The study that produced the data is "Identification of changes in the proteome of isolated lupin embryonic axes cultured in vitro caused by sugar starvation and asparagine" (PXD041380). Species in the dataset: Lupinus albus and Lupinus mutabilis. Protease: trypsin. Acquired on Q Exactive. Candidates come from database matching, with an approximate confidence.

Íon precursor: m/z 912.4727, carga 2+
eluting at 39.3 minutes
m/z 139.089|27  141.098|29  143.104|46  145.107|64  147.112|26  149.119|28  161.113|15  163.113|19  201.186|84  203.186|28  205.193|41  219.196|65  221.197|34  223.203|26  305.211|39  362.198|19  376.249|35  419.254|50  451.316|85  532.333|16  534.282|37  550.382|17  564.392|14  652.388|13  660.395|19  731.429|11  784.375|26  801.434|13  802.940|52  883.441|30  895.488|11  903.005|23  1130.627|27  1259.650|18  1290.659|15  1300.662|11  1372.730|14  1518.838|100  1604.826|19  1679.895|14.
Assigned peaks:
y1	451.316
y4	652.388
y10	1290.659
b1	419.254
b2	534.282
b4	784.375
b5	883.441
cleaved tag	305.211
Peptide: [iTRAQ8plex]-NDSYVMSASGGK[iTRAQ8plex]
Confidence: 0.99
Mods: an iTRAQ 8-plex tag on the N-terminus and an iTRAQ 8-plex tag on K12 | Bonds covered: 6 of 11 | Residues whose order the peaks leave open: S3-Y4, M6-A8, S9-G11